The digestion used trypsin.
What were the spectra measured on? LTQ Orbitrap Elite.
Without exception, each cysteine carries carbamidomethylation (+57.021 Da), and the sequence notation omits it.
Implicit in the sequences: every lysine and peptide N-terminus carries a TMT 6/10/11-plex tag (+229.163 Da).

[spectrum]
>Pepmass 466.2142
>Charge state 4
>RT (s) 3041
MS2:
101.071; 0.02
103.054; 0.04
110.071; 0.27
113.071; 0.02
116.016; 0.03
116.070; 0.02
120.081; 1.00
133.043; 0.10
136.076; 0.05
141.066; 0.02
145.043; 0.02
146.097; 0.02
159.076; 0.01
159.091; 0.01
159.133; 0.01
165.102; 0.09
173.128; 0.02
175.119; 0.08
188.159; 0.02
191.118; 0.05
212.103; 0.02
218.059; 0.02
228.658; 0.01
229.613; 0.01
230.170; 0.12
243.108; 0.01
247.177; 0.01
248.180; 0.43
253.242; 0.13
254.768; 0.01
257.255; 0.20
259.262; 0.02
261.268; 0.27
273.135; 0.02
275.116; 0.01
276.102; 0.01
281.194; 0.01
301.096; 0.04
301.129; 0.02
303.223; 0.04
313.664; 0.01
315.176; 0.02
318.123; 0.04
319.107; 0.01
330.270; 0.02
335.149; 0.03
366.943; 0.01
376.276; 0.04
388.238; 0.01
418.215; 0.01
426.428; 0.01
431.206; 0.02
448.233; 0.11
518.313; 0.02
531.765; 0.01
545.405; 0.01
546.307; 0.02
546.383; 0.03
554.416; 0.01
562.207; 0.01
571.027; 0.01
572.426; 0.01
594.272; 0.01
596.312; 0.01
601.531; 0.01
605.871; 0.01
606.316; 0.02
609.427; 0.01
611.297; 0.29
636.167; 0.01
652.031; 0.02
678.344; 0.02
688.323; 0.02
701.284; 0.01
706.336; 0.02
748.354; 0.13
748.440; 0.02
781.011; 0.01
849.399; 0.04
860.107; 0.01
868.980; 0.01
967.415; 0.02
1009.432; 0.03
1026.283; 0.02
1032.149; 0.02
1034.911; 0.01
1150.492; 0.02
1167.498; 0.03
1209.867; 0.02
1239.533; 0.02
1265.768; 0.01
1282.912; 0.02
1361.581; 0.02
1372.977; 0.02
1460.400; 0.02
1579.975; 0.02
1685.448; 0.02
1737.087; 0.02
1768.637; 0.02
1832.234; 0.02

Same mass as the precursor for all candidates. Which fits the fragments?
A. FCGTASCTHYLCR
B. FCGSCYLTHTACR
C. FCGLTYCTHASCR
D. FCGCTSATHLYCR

A, namely FCGTASCTHYLCR. Matches (b and y ions) = 8 for A, 2 for B, 2 for C and 5 for D.

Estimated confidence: 0.99
Peak identities:
  120.081 F immonium
  611.297 y4
  110.071 H immonium
  748.354 y5
  230.170 cleaved tag
  448.233 y3
  133.043 C(cam) immonium
  175.119 y1
  136.076 Y immonium
  301.096 CGT-H2O internal
  318.123 y2-NH3
  849.399 y6
  1167.498 y9
  1009.432 y7
  335.149 y2
  218.059 CG internal
  431.206 y3-NH3
  141.066 GT-H2O internal
  273.135 HY-CO internal
  301.129 HY internal
  159.076 GT internal
  562.207 CTHY internal
  594.272 y4-NH3
  319.107 CGT internal